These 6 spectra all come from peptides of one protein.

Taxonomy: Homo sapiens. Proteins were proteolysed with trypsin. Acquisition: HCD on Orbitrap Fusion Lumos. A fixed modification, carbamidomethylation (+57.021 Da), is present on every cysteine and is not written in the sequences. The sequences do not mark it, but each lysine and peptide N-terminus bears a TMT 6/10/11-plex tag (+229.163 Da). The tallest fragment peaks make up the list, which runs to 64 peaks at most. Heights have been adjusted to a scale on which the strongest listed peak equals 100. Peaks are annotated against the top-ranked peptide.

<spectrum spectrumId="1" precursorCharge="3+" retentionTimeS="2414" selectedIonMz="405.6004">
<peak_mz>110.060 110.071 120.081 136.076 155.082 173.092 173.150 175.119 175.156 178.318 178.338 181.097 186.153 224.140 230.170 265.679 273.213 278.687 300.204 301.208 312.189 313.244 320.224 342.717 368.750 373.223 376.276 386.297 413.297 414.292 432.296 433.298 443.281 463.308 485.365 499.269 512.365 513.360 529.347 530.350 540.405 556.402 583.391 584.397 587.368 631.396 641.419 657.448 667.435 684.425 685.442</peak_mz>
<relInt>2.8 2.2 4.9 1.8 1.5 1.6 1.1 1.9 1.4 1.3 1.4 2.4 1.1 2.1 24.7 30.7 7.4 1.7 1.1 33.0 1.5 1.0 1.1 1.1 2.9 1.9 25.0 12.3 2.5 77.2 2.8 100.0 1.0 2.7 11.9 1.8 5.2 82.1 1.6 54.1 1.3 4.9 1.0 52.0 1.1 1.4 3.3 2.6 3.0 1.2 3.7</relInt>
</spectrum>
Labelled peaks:
y2: 433.30
b3: 513.36
b2: 414.29
y3: 530.35
b4: 584.40
b1: 301.21
y3²⁺: 265.68
y1: 376.28
tag ion: 230.17
a2: 386.30
a3: 485.37
a1: 273.21
a4: 556.40
b5: 685.44
b5-H2O: 667.44
a5: 657.45
internal AT: 173.09
internal PG: 155.08
y4: 631.40
y5-H2O: 684.43
y5-H2O²⁺: 342.72
Call: ALVATPGK
Assignment confidence: 0.99

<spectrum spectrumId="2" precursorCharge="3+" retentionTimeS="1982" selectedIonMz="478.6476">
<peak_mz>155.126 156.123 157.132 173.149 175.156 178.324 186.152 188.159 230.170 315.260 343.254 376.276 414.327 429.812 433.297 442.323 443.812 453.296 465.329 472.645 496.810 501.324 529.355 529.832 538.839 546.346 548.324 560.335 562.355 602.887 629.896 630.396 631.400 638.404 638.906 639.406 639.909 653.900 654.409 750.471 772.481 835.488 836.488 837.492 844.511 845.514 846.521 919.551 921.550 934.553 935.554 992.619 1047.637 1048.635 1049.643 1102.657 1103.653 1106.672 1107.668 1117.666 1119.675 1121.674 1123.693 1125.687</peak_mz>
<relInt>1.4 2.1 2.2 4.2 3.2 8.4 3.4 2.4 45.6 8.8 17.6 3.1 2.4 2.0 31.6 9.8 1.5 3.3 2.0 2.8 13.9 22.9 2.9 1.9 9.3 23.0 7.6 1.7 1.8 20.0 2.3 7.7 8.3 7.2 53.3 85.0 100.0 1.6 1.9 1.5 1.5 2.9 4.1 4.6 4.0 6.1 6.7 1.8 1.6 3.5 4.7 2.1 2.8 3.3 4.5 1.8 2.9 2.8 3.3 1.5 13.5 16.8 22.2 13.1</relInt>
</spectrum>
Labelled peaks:
tag ion: 230.17
y2: 433.30
y6²⁺: 546.35
b5²⁺: 501.32
b1: 343.25
y5²⁺: 496.81
b2: 442.32
a1: 315.26
y3: 548.32
y4²⁺: 453.30
y1: 376.28
b3: 529.36
parent-H2O³⁺: 472.65
a2: 414.33
y5: 992.62
b6²⁺: 529.83
b4²⁺: 443.81
Call: LVSKDGK
Assignment confidence: 0.99

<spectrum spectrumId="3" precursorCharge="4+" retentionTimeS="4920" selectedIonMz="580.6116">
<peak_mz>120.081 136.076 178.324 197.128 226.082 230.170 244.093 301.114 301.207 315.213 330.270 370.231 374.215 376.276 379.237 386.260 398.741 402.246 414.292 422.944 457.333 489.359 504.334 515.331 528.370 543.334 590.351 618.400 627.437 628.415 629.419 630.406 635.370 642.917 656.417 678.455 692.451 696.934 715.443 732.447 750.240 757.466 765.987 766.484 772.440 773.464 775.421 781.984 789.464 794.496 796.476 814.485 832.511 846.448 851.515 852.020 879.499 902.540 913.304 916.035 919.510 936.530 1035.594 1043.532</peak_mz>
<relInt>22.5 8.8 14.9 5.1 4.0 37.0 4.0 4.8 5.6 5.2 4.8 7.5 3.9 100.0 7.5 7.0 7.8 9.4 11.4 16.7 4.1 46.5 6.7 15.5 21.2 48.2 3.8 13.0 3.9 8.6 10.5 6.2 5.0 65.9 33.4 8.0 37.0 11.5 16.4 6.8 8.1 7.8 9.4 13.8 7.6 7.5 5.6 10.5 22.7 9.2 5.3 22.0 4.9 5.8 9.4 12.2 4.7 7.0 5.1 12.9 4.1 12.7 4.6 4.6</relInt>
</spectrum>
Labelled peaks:
y1: 376.28
b8²⁺: 642.92
b3: 543.33
y2: 489.36
tag ion: 230.17
b9²⁺: 692.45
b4: 656.42
y5: 789.46
immonium F: 120.08
b6: 814.49
internal GLK: 528.37
a3: 515.33
b10²⁺+i: 766.48
y3: 618.40
b13²⁺: 916.04
y6: 936.53
b12²⁺+i: 852.02
y8²⁺: 696.93
b2: 414.29
y10²⁺: 781.98
internal TGLK: 629.42
b10²⁺: 765.99
b12²⁺: 851.52
b11²⁺: 794.50
b5: 757.47
y5-NH3: 772.44
y10-NH3²⁺: 773.46
y4: 732.45
b1: 301.21
b6-H2O: 796.48
y11²⁺: 832.51
internal GNE: 301.11
y7: 1035.59
internal KV: 457.33
y6-NH3: 919.51
internal NE-H2O: 226.08
internal NE: 244.09
internal GLKV: 627.44
Call: ALELTGLKVFGNEIK
Assignment confidence: 0.99

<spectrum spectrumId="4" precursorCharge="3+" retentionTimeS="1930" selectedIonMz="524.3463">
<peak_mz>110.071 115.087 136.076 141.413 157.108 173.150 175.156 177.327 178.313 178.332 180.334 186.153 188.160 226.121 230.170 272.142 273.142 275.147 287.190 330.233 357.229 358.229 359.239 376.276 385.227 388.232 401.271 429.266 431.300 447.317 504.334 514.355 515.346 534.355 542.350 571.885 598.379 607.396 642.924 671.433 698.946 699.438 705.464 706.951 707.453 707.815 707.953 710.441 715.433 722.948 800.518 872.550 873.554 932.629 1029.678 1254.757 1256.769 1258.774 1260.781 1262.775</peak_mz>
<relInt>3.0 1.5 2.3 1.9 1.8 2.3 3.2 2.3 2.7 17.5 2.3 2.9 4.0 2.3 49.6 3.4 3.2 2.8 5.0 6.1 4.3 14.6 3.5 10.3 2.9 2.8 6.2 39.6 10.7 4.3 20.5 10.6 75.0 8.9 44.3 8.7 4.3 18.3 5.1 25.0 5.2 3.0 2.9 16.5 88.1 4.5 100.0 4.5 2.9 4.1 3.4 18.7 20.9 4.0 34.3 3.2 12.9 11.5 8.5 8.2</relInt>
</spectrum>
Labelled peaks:
y6²⁺: 515.35
tag ion: 230.17
b4: 542.35
b3: 429.27
y6: 1029.68
y3: 504.33
b2: 358.23
y4²⁺: 431.30
a4: 514.36
y1: 376.28
b7²⁺: 534.36
y7²⁺: 571.89
a3: 401.27
a2: 330.23
y9²⁺: 642.92
b1: 287.19
b6: 710.44
y2: 447.32
b9²⁺: 598.38
y5: 932.63
Call: GAAIPAKGAK
Assignment confidence: 0.99

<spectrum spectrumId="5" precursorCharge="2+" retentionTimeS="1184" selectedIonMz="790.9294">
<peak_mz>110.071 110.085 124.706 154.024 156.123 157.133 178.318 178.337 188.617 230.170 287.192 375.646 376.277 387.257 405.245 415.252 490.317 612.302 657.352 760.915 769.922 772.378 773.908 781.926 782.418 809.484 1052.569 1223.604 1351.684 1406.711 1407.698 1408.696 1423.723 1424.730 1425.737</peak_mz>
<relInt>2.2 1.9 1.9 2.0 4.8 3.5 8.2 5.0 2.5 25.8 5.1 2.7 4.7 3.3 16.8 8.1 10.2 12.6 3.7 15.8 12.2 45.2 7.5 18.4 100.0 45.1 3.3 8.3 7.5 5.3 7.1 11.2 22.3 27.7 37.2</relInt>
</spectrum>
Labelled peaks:
parent-NH3²⁺: 782.42
b5: 772.38
y5: 809.48
tag ion: 230.17
parent-H2O²⁺: 781.93
y5²⁺: 405.25
y3: 490.32
b2: 415.25
b1: 287.19
y1: 376.28
b4: 657.35
a2: 387.26
y7: 1052.57
Call: GQNQDYRGGK
Assignment confidence: 0.99

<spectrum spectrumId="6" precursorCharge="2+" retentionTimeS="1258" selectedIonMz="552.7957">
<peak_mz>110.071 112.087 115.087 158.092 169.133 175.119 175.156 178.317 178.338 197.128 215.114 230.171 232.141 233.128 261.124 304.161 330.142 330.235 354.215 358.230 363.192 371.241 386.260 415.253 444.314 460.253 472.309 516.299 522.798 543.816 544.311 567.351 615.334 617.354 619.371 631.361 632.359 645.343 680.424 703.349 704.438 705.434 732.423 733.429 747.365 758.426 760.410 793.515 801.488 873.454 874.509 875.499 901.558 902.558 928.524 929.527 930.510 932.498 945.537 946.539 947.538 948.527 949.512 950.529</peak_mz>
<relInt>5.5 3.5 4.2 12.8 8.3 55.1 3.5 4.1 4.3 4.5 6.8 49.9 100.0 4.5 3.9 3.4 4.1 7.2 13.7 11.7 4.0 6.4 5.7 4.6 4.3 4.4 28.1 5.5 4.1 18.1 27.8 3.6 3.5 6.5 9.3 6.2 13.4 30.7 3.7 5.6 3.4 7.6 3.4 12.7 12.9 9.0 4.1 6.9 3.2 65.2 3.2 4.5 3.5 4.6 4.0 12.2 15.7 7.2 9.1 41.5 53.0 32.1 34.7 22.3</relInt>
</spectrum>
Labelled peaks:
y2: 232.14
b6: 873.45
y1: 175.12
tag ion: 230.17
b4: 645.34
y7: 747.37
y1-NH3: 158.09
b1: 358.23
b5: 758.43
a1: 330.24
y2-NH3: 215.11
b3: 516.30
b2: 415.25
y4: 460.25
y3-NH3: 330.14
immonium R-NH3: 112.09
Call: QGTEIDGR
Assignment confidence: 0.99

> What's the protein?
Nucleolin (NCL, P19338).

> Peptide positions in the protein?
ALVATPGK (117-124), GAAIPAKGAK (126-135), ALELTGLKVFGNEIK (363-377), LVSKDGK (421-427), QGTEIDGR (450-457), GQNQDYRGGK (468-477).

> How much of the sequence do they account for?
Covered residues: 58/710 (8%).